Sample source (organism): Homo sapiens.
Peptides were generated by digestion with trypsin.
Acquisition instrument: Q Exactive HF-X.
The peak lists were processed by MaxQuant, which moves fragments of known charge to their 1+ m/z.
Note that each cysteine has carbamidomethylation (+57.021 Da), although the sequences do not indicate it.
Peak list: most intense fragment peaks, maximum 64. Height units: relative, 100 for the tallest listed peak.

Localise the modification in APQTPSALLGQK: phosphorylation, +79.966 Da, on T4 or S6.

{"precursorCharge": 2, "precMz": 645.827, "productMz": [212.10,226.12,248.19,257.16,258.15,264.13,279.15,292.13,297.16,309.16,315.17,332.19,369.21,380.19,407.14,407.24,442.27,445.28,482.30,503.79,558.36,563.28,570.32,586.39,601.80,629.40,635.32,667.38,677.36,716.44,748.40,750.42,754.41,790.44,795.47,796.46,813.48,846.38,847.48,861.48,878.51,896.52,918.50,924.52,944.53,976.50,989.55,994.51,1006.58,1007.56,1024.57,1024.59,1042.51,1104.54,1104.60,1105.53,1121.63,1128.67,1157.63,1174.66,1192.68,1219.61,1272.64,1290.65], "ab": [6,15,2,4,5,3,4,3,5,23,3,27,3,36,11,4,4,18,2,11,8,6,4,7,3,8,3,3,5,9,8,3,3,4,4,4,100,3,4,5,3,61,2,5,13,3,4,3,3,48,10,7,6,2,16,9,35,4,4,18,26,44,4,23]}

The modification is located at T4, i.e. APQT[+79.9663]PSALLGQK. For y_8++ at 407.24, y_7 at 716.44 and y_8 at 813.48, T4 gives a match and placement on S6 gives none.

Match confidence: near certain
What each peak is: 813.48 is y_8, 896.52 is y_9-H3PO4, 1219.61 is y_11, 380.19 is b_4-H3PO4, 1121.63 is y_11-H3PO4, 332.19 is y_3, 1290.65 is precursor, 445.28 is y_4, 226.12 is internal-PQ, 407.14 is internal-PQT[+79.9663], 1024.57 is y_10-H3PO4, 716.44 is y_7, 1105.53 is y_10-NH3, 558.36 is y_5, 629.40 is y_6, 748.40 is b_8-H3PO4, 258.15 is y_2-NH3, 297.16 is b_3, 861.48 is b_9-H3PO4, 257.16 is y_2-H2O, 279.15 is b_3-H2O, 796.46 is y_8-NH3, 795.47 is y_8-H2O, 407.24 is y_8++, 601.80 is y_11-NH3++, 635.32 is b_7-H3PO4, 369.21 is internal-PSAL, 846.38 is b_8, 994.51 is y_9, 976.50 is y_9-H2O, 315.17 is y_3-NH3, 918.50 is b_10-H3PO4, 482.30 is internal-PSALL, 1104.54 is y_10-H2O